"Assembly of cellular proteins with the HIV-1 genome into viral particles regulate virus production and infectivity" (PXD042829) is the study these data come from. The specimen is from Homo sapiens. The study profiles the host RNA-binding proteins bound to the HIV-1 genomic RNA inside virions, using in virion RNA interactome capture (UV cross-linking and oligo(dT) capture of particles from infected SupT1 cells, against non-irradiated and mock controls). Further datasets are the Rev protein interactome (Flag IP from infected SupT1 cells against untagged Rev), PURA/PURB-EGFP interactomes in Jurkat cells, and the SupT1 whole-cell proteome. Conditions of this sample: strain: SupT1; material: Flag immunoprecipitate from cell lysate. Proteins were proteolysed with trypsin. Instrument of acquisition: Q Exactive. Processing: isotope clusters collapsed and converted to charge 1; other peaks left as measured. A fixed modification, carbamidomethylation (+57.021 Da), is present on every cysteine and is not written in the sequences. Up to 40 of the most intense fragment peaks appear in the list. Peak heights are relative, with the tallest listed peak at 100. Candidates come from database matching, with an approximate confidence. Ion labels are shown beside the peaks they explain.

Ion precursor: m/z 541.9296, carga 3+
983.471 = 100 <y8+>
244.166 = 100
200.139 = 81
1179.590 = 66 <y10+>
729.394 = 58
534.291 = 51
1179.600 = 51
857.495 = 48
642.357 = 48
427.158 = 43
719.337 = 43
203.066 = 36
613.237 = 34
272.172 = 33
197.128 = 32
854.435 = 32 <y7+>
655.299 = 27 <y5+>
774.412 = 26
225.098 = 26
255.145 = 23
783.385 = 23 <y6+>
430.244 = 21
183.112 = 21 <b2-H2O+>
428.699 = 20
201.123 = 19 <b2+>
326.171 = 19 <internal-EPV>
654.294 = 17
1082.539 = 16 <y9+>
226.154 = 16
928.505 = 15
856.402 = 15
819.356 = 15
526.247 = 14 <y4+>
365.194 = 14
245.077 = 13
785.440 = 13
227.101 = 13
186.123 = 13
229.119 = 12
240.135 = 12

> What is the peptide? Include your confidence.
1. LSDEPVEAKEDYTK - confident

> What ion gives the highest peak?
The ion y8+ accounts for m/z 983.471: the last 8 residues (EAKEDYTK), charge 1+.

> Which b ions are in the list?
b2.

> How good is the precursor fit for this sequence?
Calc. m/z 541.9298, error -0.4 ppm.

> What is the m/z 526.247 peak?
At m/z 526.247 the ion is y4+, which denotes the last 4 residues (DYTK), charge 1+.